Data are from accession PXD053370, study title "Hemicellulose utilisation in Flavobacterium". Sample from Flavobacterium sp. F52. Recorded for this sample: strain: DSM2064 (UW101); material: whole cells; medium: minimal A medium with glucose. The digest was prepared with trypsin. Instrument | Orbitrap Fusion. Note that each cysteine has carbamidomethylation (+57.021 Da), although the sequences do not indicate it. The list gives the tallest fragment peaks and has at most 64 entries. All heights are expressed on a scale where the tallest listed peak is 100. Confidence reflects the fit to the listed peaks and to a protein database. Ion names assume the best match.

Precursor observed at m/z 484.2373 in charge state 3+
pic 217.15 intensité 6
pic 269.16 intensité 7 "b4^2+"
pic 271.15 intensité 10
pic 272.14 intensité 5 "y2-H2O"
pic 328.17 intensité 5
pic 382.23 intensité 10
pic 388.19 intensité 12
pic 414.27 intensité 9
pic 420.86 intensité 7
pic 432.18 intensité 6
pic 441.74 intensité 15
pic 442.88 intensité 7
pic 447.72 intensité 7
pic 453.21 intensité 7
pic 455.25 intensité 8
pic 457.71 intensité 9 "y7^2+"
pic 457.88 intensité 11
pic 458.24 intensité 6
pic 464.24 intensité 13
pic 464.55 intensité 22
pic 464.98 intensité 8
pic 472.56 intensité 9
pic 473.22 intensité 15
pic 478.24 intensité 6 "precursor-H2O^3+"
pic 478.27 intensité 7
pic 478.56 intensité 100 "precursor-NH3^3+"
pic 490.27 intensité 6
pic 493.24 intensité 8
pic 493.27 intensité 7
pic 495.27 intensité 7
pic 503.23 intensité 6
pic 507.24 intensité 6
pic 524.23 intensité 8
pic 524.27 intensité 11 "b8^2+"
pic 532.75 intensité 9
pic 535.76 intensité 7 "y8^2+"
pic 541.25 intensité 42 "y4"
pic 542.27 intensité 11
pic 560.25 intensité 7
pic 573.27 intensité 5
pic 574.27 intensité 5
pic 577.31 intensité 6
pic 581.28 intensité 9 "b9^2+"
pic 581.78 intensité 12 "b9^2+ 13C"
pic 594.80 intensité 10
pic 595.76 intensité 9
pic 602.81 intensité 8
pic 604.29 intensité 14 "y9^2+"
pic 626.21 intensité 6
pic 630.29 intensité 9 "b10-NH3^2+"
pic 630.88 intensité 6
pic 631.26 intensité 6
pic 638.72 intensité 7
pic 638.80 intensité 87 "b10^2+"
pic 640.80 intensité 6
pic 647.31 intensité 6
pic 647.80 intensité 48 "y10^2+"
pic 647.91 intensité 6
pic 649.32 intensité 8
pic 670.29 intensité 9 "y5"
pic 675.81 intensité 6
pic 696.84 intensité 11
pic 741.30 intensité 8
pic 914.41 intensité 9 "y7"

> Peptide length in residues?
The peptide has 11 residues.

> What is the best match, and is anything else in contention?
  RSHRPFEHNDR (0.99)